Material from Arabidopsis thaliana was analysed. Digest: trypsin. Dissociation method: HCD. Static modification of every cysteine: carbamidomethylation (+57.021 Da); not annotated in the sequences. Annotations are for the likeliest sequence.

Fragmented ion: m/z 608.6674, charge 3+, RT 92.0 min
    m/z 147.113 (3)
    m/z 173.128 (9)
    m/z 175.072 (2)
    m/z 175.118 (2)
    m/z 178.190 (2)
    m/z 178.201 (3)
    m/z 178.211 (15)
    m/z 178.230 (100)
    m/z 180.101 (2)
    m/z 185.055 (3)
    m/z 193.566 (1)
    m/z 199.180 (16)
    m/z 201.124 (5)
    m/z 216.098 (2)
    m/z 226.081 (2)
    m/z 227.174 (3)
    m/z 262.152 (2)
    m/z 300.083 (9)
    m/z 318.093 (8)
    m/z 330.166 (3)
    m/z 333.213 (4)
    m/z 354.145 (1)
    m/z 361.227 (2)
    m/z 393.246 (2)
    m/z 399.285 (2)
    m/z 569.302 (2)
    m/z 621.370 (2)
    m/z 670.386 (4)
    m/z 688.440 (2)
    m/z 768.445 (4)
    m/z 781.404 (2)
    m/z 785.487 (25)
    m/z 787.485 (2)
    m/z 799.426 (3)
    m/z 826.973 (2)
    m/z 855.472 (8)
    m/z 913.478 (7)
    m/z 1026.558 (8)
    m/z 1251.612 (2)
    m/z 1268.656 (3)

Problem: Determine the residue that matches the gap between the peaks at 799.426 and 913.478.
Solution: The spacing comes out at 114.052. That corresponds to asparagine (N), residue mass 114.043.

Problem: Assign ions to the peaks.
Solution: 147.113 is y1 +K, 333.213 is y3 +SV, 799.426 is y7, 913.478 is y8 +N, 1026.558 is y9 +L, 1268.656 is y11 +NQ, 227.174 is b2 +LI, 670.386 is b6, 569.302 is y10-NH3²⁺, 1251.612 is y11-NH3, 781.404 is b7-NH3, 199.180 is a2, 330.166 is internal SLE

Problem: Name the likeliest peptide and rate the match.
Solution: LISLENQLNESLHSVK
Est. probability: 99%

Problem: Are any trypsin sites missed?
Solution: The peptide contains none.